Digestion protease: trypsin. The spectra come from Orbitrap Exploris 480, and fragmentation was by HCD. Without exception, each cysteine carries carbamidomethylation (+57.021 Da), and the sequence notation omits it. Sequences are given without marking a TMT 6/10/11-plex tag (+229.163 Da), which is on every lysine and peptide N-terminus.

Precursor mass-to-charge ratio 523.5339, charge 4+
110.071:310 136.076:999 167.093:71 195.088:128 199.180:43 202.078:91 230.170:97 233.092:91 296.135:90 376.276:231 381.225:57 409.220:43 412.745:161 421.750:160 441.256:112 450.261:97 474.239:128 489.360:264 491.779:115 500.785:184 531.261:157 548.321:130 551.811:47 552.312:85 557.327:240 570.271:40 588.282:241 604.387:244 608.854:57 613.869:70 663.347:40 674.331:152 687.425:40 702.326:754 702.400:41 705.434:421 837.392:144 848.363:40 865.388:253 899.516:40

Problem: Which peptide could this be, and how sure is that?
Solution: {"EN[+0.9840]GGNYLLTGHTDIK": "almost certain, 98%"}

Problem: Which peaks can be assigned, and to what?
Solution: 376.276 -> y1; 489.360 -> y2; 604.387 -> y3; 705.434 -> y4; 421.750 -> y5++; 899.516 -> y6; 450.261 -> y6++; 500.785 -> y7++; 557.327 -> y8++; 613.869 -> y9++; 474.239 -> b2; 531.261 -> b3; 588.282 -> b4; 702.326 -> b5; 865.388 -> b6; 687.425 -> y4-H2O; 412.745 -> y5-H2O++; 441.256 -> y6-H2O++; 491.779 -> y7-H2O++; 548.321 -> y8-H2O++; 570.271 -> b4-H2O; 848.363 -> b6-NH3; 674.331 -> a5; 837.392 -> a6; 167.093 -> int(GH-CO); 195.088 -> int(GH); 296.135 -> int(TGH); 409.220 -> int(LTGH); 110.071 -> imm H; 136.076 -> imm Y; 230.170 -> cleaved tag